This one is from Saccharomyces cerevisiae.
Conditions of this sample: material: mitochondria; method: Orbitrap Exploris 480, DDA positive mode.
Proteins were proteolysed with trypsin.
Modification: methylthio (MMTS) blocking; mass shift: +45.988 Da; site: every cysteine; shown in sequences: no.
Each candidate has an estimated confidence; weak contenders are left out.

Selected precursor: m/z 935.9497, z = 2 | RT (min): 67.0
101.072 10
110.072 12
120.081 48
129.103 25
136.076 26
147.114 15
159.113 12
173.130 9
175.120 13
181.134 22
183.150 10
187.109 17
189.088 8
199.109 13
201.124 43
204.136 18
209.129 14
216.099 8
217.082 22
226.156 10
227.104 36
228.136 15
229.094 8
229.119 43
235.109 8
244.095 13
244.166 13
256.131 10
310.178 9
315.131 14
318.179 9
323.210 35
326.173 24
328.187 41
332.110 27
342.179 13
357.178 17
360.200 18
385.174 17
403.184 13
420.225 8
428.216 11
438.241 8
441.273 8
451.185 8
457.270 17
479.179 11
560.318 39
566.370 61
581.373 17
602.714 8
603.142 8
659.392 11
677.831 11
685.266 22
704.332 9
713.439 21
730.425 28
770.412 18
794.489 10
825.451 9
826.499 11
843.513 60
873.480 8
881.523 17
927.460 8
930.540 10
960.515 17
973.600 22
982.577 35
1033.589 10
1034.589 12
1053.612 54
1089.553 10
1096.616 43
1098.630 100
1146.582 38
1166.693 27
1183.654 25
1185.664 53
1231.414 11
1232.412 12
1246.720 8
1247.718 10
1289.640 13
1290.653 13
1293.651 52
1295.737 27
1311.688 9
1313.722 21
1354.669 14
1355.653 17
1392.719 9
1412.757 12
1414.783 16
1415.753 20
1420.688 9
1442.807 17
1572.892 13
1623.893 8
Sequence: SEDFVFGESSAALLENR
Assignment confidence: 90%
Formula: C81H123N21O30
Error: +5.5 ppm
Share of listed intensity explained: 14%
Bonds covered: 9 of 16
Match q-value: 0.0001
Protein: Dolichyl-diphosphooligosaccharide--protein glycosyltransferase subunit WBP1 (WBP1, P33767)
Residues: 169-185
Protein's organism: Saccharomyces cerevisiae
Observed mass: 1869.885 Da
Order taken from the database: S1-E2, S10-N16
Interpreted peaks: 175.120 (y1), 873.480 (y8), 960.515 (y9), 1089.553 (y10), 1146.582 (y11), 1293.651 (y12), 1392.719 (y13), 217.082 (b2), 332.110 (b3), 479.179 (b4), 189.088 (a2), 451.185 (a4), 120.081 (immonium F)